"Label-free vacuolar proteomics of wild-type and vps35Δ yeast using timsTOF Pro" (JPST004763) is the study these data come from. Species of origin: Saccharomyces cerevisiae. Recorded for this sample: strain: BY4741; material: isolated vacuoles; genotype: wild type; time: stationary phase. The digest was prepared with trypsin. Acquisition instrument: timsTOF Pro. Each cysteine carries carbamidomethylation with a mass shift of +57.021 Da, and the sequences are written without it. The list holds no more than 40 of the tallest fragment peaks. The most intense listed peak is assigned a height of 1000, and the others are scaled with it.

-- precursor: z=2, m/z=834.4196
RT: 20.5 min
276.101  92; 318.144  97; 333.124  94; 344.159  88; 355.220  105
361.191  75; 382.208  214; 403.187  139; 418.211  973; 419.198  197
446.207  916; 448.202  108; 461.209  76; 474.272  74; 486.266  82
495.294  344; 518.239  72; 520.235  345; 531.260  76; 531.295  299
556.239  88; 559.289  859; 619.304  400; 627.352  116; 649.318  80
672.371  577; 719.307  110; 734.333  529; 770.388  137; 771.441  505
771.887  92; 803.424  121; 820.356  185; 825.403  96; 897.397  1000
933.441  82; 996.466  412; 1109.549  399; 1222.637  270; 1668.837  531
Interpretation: GAM(+15.99)GIILVYDVTDER
Probability: 99%
Runners-up: -
PTMs: oxidation on M3; Calculated monoisotopic mass: 1666.8236 Da; Protein: Ras-related protein SEC4 (SEC4, P07560); Position in protein: 92-106; Measured neutral mass: 1666.825 Da
Assigned peaks: y4 = 520.235; y5 = 619.304; y6 = 734.333; y7 = 897.397; y8 = 996.466; y9 = 1109.549; y10 = 1222.637; y13++ = 770.388; b3 = 276.101; b4 = 333.124; b5 = 446.207; b6 = 559.289; b7 = 672.371; b8 = 771.441; b5-CH4SO = 382.208; b6-CH4SO = 495.294; a5 = 418.211; a6 = 531.295; p-H2O++ = 825.403